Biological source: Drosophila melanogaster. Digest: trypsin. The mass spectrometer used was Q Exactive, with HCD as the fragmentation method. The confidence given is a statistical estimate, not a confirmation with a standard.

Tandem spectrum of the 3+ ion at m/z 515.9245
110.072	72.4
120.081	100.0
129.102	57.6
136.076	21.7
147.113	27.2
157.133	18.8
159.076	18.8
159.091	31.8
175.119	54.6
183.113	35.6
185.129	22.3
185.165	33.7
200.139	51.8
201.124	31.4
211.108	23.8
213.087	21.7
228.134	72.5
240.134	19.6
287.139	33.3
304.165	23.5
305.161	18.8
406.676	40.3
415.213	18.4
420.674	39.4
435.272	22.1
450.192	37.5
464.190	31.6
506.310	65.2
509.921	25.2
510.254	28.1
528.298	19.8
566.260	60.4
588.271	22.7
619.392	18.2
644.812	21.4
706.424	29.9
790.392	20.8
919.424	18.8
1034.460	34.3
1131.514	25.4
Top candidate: ASVISASGESIAIFR plus a calcium ion in place of two protons (+37.947 Da), site not determined
How sure: 90%
Alternative assignments: none in contention
Neutral mass: 1544.752 Da
Peak labels: 120.081 F immonium, 506.310 y4, 175.119 y1, 706.424 y6, 510.254 prec-H2O+++ M+1, 509.921 prec-H2O+++, 588.271 y11++, 435.272 y3, 644.812 y12++, 240.134 b3-H2O, 159.076 b2, 305.161 y2-NH3, 619.392 y5